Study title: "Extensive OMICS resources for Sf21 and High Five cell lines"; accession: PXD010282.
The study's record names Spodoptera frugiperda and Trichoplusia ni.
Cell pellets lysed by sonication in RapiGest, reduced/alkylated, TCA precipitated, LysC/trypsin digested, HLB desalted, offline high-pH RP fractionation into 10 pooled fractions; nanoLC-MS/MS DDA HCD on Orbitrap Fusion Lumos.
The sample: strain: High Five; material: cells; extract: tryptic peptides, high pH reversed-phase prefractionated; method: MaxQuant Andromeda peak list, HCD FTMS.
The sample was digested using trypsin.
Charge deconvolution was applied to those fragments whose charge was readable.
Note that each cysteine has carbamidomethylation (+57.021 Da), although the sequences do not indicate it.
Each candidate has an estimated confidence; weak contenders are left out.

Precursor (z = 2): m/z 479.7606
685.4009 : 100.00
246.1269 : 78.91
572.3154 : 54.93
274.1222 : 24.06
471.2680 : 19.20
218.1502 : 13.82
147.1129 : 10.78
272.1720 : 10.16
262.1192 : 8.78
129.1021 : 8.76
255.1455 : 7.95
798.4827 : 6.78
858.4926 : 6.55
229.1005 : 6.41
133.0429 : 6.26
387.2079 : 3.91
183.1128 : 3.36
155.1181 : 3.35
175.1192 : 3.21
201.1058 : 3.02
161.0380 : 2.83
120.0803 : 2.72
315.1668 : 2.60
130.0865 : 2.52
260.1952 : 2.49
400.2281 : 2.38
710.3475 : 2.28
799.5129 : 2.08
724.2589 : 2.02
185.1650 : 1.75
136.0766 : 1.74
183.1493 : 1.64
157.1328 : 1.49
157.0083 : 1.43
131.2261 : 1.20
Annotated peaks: 175.12 is y1+, 272.17 is y2+, 400.23 is y3+, 471.27 is y4+, 572.32 is y5+, 685.40 is y6+, 798.48 is y7+, 274.12 is b2+, 387.21 is b3+, 255.15 is y2-NH3+, 133.04 is a1+, 246.13 is a2+
First choice: CLLTAQPR
Assignment confidence: high
PTMs: only the fixed ones
Chemical formula: C40H71N13O12S
Theoretical neutral mass: 957.5066 Da
Precursor error: +0.1 ppm
Intensity explained: 77%
Bond coverage: 7 of 7
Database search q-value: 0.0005
Measured neutral mass: 957.507 Da
Order not fixed by the main ion series: none